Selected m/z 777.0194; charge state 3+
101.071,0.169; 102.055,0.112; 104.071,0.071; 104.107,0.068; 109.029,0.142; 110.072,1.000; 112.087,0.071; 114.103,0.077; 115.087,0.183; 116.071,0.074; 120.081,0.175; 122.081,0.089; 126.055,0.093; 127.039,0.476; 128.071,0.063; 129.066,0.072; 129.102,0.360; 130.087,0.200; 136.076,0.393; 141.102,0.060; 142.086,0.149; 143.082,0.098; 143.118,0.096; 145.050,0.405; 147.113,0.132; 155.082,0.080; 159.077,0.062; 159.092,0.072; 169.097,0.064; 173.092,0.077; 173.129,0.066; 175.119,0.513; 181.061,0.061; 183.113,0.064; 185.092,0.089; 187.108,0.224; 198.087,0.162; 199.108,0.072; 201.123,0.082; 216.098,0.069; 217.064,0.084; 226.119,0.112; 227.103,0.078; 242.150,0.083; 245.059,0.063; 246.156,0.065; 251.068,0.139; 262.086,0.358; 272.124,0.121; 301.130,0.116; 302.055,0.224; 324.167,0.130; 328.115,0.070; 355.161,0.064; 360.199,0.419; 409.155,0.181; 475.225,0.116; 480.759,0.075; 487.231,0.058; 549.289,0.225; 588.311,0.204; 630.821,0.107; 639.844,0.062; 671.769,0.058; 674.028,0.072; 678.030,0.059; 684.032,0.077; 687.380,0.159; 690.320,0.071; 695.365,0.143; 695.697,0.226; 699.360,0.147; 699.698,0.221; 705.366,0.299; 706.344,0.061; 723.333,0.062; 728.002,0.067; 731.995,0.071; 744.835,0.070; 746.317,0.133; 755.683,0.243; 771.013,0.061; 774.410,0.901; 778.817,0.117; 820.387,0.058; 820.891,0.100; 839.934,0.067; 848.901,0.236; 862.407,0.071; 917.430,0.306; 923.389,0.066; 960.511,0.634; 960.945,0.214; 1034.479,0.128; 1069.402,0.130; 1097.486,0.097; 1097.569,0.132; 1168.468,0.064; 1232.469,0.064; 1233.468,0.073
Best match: M[+15.9949]NFSHGSYEYHK[+58.0055]SVIDNAR
Est. probability: 75%
Not ruled out: another sequence or form, 25%
Annotated peaks: immonium E at 102.055, immonium H at 110.072, immonium R-NH3 at 112.087, immonium F at 120.081, immonium Y at 136.076, int. SV-H2O at 169.097, y1 at 175.119, int. SV at 187.108, b2-CH4SO at 198.087, b2-NH3 at 245.059, y2 at 246.156, b2 at 262.086, int. YH at 301.130, int. HK[+58.0055] at 324.167, y3 at 360.199, b3 at 409.155, y4 at 475.225, y8(2+) at 480.759, int. YHK[+58.0055] at 487.231, y9(2+) at 549.289, y5 at 588.311, y10(2+) at 630.821, y6 at 687.380, y18(3+) at 728.002, precursor-CH4SO(3+) at 755.683, precursor-H2O(3+) at 771.013, y7 at 774.410, y13(2+) at 820.387, y13(2+) M+1 at 820.891, y14(2+) at 848.901, y15(2+) at 917.430, y8 at 960.511, y16(2+) at 960.945, y17(2+) at 1034.479, b9 at 1069.402, y9 at 1097.569, b10-CH4SO at 1168.468, b10 at 1232.469, b10 M+1 at 1233.468

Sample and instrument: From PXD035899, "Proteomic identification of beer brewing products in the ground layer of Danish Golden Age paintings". Palaeoproteomic analysis of the ground layer of canvas paintings from the Danish Golden Age, to identify the protein-based materials used. Samples from ten paintings were digested and measured by LC-MS/MS alongside laboratory blanks, and the data were also processed with a metabolomics workflow. Canvas samples extracted in GuHCl/TCEP/CAA/Tris at 80°C, LysC then trypsin digestion, C18 stage-tip cleanup; nanoLC C18 77 min gradient, DDA on Q Exactive HF (pilot top12, main top10) or Q Exactive HF-X. Conditions of this sample: material: painting ground layer (canvas). For digestion, trypsin was used. MS instrument: Q Exactive HF | fragmentation: HCD.